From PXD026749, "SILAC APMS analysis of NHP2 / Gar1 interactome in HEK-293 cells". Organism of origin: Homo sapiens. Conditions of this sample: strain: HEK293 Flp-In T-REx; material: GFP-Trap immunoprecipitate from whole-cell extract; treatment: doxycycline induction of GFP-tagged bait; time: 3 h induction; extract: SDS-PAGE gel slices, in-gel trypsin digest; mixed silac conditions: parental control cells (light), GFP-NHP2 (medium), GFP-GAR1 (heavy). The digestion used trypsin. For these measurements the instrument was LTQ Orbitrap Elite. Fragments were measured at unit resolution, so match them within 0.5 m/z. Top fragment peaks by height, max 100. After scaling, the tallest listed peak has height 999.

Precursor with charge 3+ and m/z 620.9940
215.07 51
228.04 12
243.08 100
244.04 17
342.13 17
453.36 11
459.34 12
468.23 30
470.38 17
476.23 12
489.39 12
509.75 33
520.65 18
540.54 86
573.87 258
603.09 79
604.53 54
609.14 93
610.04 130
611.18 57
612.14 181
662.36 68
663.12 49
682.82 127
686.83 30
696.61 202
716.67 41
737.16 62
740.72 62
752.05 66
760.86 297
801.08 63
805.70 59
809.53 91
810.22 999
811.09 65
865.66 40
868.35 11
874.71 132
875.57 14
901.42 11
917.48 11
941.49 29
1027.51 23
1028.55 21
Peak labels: 810.22 [y14^2+], 760.86 [y13^2+], 696.61 [y12^2+], 874.71 [y15^2+], 243.08 [b2], 609.14 [b11^2+], 540.54 [y14^3+], 801.08 [y14-H2O^2+], 215.07 [a2], 865.66 [y15-H2O^2+], 509.75 [y9^2+], 917.48 [y8]
Top candidate: LEVQFIITGTNHHSEK(+8)
How sure: 0.90
Calculated monoisotopic mass: 1859.9621 Da | Precursor error: -1.0 ppm | Matched intensity: 55% | Bonds covered: 7 of 15 | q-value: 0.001 | Organism: Homo sapiens | Order taken from the database: F5-I7, G9-N11, H12-K16